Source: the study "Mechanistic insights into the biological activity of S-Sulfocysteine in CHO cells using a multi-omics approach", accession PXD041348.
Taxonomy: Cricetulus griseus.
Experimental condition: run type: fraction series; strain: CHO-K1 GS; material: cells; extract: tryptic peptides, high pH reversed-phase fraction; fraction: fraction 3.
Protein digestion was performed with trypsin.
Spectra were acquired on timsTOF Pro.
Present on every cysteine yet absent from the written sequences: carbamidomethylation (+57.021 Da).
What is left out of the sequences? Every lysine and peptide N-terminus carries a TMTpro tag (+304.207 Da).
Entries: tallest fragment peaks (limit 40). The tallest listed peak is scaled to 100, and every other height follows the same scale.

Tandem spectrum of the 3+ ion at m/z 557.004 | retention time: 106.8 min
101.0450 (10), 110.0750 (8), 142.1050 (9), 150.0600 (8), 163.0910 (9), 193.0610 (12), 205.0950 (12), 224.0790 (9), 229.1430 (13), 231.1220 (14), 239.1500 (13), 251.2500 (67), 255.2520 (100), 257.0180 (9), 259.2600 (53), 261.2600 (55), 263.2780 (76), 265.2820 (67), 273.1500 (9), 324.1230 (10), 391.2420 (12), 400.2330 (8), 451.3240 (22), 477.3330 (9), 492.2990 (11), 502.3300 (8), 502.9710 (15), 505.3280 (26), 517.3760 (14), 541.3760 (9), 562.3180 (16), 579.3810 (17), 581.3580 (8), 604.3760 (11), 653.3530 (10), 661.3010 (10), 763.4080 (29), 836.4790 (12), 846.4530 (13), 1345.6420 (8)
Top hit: SIEETIIQK
Est. probability: 0.90
Molecular formula: C62[13C]14H131N13[15N]4O23
Share of listed intensity explained: 14%
Cleavages seen: 4 of 8
Labelled peaks: 451.3240 y1+, 477.3330 a2+, 505.3280 b2+, 579.3810 y2+, 763.4080 b4+, 846.4530 b5-H2O+